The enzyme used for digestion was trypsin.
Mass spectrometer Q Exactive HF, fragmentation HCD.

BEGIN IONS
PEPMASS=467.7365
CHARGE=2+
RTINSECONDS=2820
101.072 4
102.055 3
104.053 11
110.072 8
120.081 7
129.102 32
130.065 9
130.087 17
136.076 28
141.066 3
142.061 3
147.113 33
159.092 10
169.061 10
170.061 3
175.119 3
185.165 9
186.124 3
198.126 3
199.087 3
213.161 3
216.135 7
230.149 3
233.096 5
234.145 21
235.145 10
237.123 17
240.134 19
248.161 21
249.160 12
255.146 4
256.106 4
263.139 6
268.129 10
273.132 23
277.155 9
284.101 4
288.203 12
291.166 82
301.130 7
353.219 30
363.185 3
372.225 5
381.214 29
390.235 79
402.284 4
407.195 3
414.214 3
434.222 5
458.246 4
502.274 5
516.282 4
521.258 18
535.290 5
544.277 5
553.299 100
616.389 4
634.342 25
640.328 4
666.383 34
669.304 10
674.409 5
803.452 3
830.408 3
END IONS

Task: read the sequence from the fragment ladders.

With m/z 467.7365 and charge 2+, the precursor has a neutral mass of 933.458 Da.

y ladder from the C-terminus, baseline water + proton = 19.018:
y1 147.113: +128.095 = K
y2 248.161: +101.048 = T
y3 363.185: +115.024 = D
y4 434.222: +71.037 = A
y5 521.258: +87.036 = S
y6 634.342: +113.084 = L/I
Going from the last y ion to the whole peptide (MH+): 300.12 = possibly H + Y, or N + W (order not shown)

Reading the b ions from the N-terminus, with a proton (1.007) as the start:
b2 301.130: +300.123 = possibly H + Y, or N + W (order not shown)
b3 414.214: +113.084 = L/I

Combined: <gap 300.123>LSADTK. These steps give only the mass of each gap. I and L are not distinguished.

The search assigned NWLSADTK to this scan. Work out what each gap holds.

- NW: calculated 300.122, observed 300.123
The peptide's calculated mass is 933.456 Da.

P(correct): 0.99
Fragment annotation: y1-H2O = 129.102, y1-NH3 = 130.087, y1 = 147.113, W immonium = 159.092, y2-H2O = 230.149, y2 = 248.161, a2 = 273.132, b2-NH3 = 284.101, b2 = 301.130, y3 = 363.185, b3 = 414.214, y4 = 434.222, y5 = 521.258, y6 = 634.342, b6-H2O = 669.304